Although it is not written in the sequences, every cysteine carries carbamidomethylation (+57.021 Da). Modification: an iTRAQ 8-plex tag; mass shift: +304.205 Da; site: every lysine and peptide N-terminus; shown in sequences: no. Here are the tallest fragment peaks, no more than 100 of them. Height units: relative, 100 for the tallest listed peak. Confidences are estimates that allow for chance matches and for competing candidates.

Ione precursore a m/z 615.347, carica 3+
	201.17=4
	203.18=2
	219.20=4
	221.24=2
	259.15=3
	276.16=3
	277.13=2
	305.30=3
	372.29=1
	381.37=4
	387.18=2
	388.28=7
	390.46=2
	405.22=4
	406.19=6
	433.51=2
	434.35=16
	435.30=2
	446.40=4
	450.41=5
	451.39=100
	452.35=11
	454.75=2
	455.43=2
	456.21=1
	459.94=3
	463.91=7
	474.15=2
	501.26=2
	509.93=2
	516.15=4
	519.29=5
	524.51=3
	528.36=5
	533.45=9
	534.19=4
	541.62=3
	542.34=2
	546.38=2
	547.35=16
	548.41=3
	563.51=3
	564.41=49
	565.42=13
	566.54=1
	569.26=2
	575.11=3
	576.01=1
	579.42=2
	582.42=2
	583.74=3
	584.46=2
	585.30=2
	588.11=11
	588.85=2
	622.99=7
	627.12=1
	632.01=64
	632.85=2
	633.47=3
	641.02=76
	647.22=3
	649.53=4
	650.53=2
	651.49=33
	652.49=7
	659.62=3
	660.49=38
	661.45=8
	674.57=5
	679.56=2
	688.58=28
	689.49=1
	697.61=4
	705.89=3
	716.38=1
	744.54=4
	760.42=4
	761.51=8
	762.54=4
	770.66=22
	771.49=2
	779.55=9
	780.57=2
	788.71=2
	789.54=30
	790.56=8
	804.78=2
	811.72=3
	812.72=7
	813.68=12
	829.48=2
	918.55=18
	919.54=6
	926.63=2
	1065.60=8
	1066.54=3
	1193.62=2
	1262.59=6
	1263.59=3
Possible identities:
1. ELLEEM(ox)QSLK	99%
Mods: oxidation on M6; Monoisotopic mass: 1843.0222 Da; Share of listed intensity explained: 70%; Protein match: Serine/threonine-protein kinase MRCK beta (Cdc42bpb, Q7TT49); Location: 920-929; Neutral mass: 1843.019 Da; Residues the ladder does not order: none
Labelled peaks:
y1: 451.39
y2: 564.41
y3: 651.49
y4: 779.55
y5: 926.63
y5++: 463.91
y6++: 528.36
y8++: 649.53
b1: 434.35
b2: 547.35
b3: 660.49
b4: 789.54
b5: 918.55
b5++: 459.94
b6: 1065.60
b6++: 533.45
b7: 1193.62
b8++: 641.02
y3-H2O: 633.47
b8-H2O++: 632.01
b9-H2O++: 688.58
b1 M+1: 435.30
y1 M+1: 452.35
b2 M+1: 548.41
y2 M+1: 565.42
y3 M+1: 652.49
b3 M+1: 661.45
y4 M+1: 780.57
b4 M+1: 790.56
b5 M+1: 919.54
b6 M+1: 1066.54

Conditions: Species of origin: Rattus rattus. Sample details: material: INS-1E insulinoma cells; strain: INS-1E. Proteins were cut into peptides with trypsin. The peptide ions were fragmented by CID; the mass spectrometer was LTQ Orbitrap Velos. Fragment tolerance: 0.5 m/z.